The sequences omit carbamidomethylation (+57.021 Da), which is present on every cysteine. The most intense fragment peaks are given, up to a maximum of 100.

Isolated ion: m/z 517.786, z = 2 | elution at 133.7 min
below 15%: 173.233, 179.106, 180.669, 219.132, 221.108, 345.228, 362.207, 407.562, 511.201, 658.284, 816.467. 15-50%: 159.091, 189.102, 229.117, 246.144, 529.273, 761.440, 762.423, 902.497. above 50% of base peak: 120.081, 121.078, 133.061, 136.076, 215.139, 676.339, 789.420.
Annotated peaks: {"y1+ +N": 133.061, "y2+ +I": 246.144, "b5+": 529.273, "b6+ +F": 676.339, "b7+ +I": 789.420, "b8+ +I": 902.497, "y2-NH3+": 229.117, "F immonium": 120.081}
Peptide: RSDGIFIIN
Conf.: 0.99
Modified residues: none; Chemical formula: C46H75N13O14; Share of listed intensity explained: 45%; Bond coverage: 4 of 8; Termini: one end was not made by the enzyme; Residues the ladder does not order: R1-I5

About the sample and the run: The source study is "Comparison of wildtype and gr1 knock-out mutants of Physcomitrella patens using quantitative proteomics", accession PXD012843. Taxon: Physcomitrium patens. Recorded for this sample: material: protonema; treatment: low light; mixed genotypes: wild type background (plastid roGFP2 sensor line) and gr1 knockout. Proteolysis was carried out with trypsin. MS/MS on Q Exactive, fragmentation by HCD.